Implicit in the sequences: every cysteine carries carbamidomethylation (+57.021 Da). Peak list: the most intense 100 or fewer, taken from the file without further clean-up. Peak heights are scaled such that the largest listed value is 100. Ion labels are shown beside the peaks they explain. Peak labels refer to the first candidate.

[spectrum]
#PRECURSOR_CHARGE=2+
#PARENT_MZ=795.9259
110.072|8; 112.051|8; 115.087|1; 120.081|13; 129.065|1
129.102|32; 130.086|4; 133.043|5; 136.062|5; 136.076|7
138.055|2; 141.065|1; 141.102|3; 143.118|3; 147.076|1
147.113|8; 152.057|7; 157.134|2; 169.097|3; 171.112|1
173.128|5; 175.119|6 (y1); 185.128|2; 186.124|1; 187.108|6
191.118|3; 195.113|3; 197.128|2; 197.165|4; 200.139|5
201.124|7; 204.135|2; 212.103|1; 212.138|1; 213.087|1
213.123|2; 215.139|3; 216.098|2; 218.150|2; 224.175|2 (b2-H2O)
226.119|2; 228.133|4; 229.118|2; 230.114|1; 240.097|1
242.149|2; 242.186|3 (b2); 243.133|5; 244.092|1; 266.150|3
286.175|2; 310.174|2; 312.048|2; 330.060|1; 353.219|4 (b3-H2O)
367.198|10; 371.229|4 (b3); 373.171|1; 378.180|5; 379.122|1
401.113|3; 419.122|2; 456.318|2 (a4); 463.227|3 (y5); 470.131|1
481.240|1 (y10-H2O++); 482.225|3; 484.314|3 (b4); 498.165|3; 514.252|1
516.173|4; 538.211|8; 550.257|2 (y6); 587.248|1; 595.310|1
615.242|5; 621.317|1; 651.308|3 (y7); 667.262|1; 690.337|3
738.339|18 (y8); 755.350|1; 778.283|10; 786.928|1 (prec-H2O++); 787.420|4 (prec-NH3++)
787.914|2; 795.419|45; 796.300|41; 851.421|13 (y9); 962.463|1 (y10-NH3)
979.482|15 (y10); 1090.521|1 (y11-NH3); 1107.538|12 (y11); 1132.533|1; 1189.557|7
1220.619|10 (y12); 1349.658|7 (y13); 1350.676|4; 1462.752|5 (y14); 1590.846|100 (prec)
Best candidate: KLELQQLSTSSSGGR
Reliability: very strong
PTMs: none; Elemental formula: C65H115N21O25; Error: -0.0 ppm; Backbone bonds with an ion: 11 of 14; Organism: Mus musculus; Observed mass: 1589.837 Da

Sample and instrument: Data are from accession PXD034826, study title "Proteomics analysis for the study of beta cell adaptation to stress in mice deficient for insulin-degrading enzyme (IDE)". Derived from Mus musculus. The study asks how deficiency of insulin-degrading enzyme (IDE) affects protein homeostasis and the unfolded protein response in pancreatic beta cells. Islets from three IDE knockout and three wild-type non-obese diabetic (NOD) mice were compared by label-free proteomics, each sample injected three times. Recorded for this sample: strain: NOD; material: pancreatic islets. The sample was digested using trypsin. The spectra were recorded on timsTOF. Peaks come from MaxQuant's processed lists, in which most multiply charged fragments are given as 1+.